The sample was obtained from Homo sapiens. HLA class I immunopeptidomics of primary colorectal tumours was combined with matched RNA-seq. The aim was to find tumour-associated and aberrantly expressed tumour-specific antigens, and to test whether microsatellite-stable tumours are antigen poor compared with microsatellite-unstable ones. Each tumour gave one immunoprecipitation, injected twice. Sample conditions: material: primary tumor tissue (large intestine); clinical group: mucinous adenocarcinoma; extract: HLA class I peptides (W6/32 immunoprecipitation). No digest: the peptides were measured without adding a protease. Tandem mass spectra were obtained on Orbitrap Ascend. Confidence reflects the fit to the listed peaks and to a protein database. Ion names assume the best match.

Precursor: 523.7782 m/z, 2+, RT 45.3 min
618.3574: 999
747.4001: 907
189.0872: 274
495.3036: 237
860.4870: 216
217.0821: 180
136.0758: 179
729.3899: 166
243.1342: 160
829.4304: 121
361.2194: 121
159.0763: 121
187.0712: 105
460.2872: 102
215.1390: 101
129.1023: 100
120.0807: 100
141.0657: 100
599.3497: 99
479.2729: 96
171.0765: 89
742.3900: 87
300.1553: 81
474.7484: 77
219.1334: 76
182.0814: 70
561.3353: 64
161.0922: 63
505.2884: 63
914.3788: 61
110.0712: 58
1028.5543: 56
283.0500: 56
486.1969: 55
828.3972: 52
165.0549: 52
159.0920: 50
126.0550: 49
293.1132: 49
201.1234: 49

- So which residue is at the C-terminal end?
  Valine, written V.

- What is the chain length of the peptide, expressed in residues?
  It contains 10 residues.

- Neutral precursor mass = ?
  It comes to 1045.542 Da, via (m/z − 1.00728) × 2.

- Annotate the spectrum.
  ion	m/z
y3 +SRV	361.2194
y4 +V	460.2872
y5 +T	561.3353
y6 +G	618.3574
y7 +E	747.4001
y8 +I	860.4870
b2 +GE	187.0712
b3 +I	300.1553
y7-H2O	729.3899
a2	159.0763
internal-TV	201.1234
internal-EI-CO	215.1390
internal-EI	243.1342

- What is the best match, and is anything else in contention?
  GEIEGTVSRV (0.99)

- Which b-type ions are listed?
  b2 and b3.

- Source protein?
  ALS2 C-terminal-like protein (ALS2CL, Q60I27), residues 862 to 871.

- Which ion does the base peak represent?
  The identity of the m/z 618.3574 peak is y6: the last 6 residues (GTVSRV), charge 1+.